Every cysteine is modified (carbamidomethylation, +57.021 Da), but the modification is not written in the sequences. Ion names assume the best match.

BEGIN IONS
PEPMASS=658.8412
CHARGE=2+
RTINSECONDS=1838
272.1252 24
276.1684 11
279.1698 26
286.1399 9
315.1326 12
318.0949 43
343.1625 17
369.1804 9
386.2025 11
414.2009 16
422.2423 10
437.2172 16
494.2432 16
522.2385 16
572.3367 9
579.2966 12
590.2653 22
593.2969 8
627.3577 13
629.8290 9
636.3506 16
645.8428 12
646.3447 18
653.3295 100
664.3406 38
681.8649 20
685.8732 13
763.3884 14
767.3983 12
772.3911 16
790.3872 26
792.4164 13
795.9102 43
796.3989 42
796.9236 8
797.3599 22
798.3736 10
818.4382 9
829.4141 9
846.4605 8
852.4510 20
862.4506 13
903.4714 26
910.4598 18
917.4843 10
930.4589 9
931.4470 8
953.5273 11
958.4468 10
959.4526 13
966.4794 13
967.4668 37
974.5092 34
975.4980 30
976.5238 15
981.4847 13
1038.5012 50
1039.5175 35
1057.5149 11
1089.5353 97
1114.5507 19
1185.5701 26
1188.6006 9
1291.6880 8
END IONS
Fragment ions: 279.1698 is y2, 653.3295 is y6, 790.3872 is y7, 903.4714 is y8, 974.5092 is y9, 1089.5353 is y10, 1188.6006 is y11, 343.1625 is b4, 414.2009 is b5, 664.3406 is b7, 981.4847 is b10, 1038.5012 is b11, 1185.5701 is b12, 386.2025 is a5, 636.3506 is a7, 272.1252 is internal GVD, 286.1399 is internal VDA, 437.2172 is internal DAIH, 522.2385 is internal PGYGF
Suggested sequence: AGVDAIHPGYGFL, 90%
Elemental formula: C62H89N15O17
Theoretical neutral mass: 1315.6561 Da
Precursor mass error: +8.9 ppm
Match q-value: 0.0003
Protein match: Pyruvate carboxylase (pyc, Q1D5L2)
Residues: 78-90
Taxon: Myxococcus xanthus
Residues the ladder does not order: A1-G2, P8-Y10

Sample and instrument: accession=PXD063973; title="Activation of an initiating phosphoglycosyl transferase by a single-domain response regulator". Sample origin: Myxococcus xanthus DK 1622. Sample details: strain: DK1622 background; material: cells. Enzyme: trypsin. Instrument: Orbitrap Exploris 480; fragmentation: HCD.